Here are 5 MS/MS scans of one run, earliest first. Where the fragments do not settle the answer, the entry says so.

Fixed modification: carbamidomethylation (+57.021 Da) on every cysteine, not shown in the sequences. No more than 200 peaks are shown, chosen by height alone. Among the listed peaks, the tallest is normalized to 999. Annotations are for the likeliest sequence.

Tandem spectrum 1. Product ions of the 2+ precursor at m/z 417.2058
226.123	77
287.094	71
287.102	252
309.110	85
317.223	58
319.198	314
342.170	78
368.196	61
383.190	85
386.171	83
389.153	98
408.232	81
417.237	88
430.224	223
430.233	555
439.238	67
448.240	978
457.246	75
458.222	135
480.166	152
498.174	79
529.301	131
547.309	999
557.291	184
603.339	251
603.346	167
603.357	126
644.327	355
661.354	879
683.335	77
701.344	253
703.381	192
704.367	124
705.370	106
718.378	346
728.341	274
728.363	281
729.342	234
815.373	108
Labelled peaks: 287.102 b_3 | 319.198 y_3 | 386.171 b_4 | 430.233 y_4-H2O | 448.240 y_4 | 498.174 b_5-NH3 | 529.301 y_5-H2O | 547.309 y_5 | 644.327 y_6-NH3 | 661.354 y_6 | 701.344 y_7-NH3 | 718.378 y_7
Best hit: DGNVEATK (0.98)
Molecular formula: C33H56N10O15
Calculated mass: 832.3927 Da

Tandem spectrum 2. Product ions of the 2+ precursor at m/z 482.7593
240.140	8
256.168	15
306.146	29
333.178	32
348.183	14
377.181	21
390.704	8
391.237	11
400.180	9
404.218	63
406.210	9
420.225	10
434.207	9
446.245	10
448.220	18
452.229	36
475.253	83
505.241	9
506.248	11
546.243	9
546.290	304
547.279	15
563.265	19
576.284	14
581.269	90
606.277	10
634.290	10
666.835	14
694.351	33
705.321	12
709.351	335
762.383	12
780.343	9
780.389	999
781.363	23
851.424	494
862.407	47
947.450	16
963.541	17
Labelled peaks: 256.168 b_3 | 306.146 internal AAY | 333.178 y_3 | 377.181 internal AAYA | 390.704 y_8++ | 404.218 y_4 | 475.253 y_5 | 546.290 y_6 | 709.351 y_7 | 762.383 y_8-H2O | 780.389 y_8 | 851.424 y_9
Best hit: IAAYAAAGEK (0.99)
Molecular formula: C43H69N11O14
Calculated mass: 963.5025 Da

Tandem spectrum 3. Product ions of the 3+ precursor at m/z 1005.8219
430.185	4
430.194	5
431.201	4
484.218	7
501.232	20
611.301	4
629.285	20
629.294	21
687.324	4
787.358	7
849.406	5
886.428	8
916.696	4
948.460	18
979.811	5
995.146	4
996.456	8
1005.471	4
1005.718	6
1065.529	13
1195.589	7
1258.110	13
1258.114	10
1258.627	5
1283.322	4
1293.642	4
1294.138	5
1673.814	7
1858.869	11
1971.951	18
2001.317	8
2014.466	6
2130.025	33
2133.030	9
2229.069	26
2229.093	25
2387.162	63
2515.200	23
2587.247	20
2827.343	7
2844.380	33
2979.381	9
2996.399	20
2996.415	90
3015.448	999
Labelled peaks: 430.194 b_4 | 501.232 b_5 | 629.285 b_6 | 787.358 b_8 | 886.428 b_9 | 948.460 y_28+++ | 1258.110 y_25++ | 1293.642 y_26++ | 1294.138 y_26++ iso1 | 1858.869 y_18 | 1971.951 y_19 | 2130.025 y_21 | 2229.093 y_22 | 2387.162 y_24 | 2515.200 y_25 | 3015.448 precursor
Best hit: TAQEAQGTVSALNAGGSHPQIDFTSVSGER (0.60)

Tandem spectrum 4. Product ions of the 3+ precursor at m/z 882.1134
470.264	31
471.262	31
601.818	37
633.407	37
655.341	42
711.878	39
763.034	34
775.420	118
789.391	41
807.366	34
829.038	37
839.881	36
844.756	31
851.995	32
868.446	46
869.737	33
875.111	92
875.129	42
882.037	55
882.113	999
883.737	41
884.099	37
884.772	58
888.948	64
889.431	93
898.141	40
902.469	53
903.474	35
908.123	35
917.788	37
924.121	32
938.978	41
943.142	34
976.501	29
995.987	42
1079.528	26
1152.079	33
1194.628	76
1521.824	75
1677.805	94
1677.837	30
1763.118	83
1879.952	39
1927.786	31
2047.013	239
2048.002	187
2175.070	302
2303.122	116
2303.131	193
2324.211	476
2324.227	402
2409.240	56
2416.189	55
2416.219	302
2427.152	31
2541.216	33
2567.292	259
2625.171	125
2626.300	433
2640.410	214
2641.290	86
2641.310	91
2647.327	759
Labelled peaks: 470.264 b_4 | 601.818 y_10++ | 655.341 b_6 | 868.446 b_8 | 882.113 precursor+++ | 888.948 y_15++ | 1079.528 y_19-NH3++ | 1152.079 y_20++ | 1677.805 y_14 | 2047.013 y_18 | 2048.002 y_18 iso1 | 2175.070 y_19 | 2303.122 y_20 | 2416.219 y_21
Best hit: IDIQQGNVVTQDMIDQLRPGM[+15.9949]TR (0.75); else IDIQQGNVVTQDM[+15.9949]IDQLRPGMTR (0.15)
Localization is not certain.

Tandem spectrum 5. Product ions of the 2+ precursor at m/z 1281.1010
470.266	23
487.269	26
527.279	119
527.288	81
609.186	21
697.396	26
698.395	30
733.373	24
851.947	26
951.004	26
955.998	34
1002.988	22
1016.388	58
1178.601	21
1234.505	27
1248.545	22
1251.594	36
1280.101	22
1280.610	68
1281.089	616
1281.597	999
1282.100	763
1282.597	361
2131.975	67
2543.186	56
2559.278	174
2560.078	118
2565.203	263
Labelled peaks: 470.266 y_4 | 527.288 y_5 | 697.396 y_7 | 1016.388 b_9 | 1234.505 b_11
Best hit: YGSYDDSEVAFGFNQALGIGPEPK (0.60)

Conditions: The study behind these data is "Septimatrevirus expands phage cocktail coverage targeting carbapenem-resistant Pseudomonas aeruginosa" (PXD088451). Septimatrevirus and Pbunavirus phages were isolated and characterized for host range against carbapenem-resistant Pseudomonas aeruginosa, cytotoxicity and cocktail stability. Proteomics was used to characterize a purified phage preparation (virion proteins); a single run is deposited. The digestion used trypsin. Measurements were performed with timsTOF HT as the instrument.